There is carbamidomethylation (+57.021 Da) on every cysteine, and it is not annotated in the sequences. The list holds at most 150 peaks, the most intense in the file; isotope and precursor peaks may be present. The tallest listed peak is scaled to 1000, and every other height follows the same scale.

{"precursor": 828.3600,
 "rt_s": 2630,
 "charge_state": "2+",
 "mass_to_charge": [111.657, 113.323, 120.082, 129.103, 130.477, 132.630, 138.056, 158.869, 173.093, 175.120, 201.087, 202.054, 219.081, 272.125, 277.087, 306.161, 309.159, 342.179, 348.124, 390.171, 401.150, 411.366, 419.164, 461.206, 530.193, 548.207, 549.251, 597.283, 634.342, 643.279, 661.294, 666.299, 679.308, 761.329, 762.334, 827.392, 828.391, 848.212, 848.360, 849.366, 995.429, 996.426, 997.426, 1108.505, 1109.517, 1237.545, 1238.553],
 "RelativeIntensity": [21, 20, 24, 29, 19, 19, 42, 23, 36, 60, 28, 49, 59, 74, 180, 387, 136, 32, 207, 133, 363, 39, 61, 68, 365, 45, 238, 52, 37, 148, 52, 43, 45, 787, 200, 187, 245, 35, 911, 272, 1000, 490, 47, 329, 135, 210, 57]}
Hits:
1. EAAM[+15.9949]ELFSPDQDMR	99%
PTMs: oxidation on M4; Precursor mass error: +5.3 ppm; Intensity explained: 87%; Protein match: Uteroglobin (SCGB1A1, P11684); Protein positions: 43-56; Species: Homo sapiens
Assigned peaks: 995.429 is y8+ | 848.360 is y7+ | 761.329 is y6+ | 996.426 is y8+ 13C | 306.161 is y2+ | 530.193 is b5-H2O+ | 401.150 is b4-H2O+ | 1108.505 is y9+ | 849.366 is y7+ 13C | 549.251 is y4+ | 1237.545 is y10+ | 348.124 is internal AM[+15.9949]E | 762.334 is y6+ 13C | 277.087 is internal M[+15.9949]E | 643.279 is b6-H2O+ | 1109.517 is y9+ 13C | 390.171 is internal M[+15.9949]EL | 272.125 is b3+ | 461.206 is internal AM[+15.9949]EL | 419.164 is b4+ | 175.120 is y1+ | 219.081 is internal AM[+15.9949] | 1238.553 is y10+ 13C | 661.294 is b6+ | 997.426 is y8+ 13C2 | 548.207 is b5+ | 173.093 is a2+ | 201.087 is b2+ | 120.082 is imm(F)

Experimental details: The sample was sourced from Homo sapiens. Fragmentation mode: HCD.